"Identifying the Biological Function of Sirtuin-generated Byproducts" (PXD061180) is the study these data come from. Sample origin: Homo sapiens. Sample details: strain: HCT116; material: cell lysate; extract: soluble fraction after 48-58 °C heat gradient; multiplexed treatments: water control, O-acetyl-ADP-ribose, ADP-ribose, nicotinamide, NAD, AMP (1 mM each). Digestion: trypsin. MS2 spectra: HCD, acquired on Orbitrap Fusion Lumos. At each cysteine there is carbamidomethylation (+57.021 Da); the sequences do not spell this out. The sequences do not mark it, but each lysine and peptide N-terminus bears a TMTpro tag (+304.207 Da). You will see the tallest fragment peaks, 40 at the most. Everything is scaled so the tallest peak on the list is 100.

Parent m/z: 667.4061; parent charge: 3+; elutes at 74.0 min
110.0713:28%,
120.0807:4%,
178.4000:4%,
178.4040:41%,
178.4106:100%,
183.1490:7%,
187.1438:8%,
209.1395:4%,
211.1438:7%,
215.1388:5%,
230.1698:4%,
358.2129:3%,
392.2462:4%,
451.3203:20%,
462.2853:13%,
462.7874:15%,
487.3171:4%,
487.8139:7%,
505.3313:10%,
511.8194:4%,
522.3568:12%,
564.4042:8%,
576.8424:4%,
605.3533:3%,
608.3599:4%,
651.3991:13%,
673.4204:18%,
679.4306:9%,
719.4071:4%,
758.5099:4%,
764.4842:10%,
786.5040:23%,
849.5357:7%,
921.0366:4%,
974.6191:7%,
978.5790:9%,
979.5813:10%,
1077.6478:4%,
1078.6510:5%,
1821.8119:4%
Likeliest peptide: SLPAIHVEGLDIK
Chance of being right: 99%
Molecular formula: C79[13C]14H156N18[15N]4O25
Calculated mass: 1999.1963 Da
Error: +0.1 ppm
Observed mass: 1999.196 Da
Termini: one end was not made by the enzyme
Explained peaks: imm. H 110.0713, b5 786.5040, y1 451.3203, b4 673.4204, b6^2 isotope 462.7874, b6^2 462.2853, b2 505.3313, y6 isotope 979.5813, y3 679.4306, y6 978.5790, y2 564.4042, y5 849.5357, y7 isotope 1078.6510, a5 758.5099, b1 392.2462, b2-H2O 487.3171, y7 1077.6478, b7^2 511.8194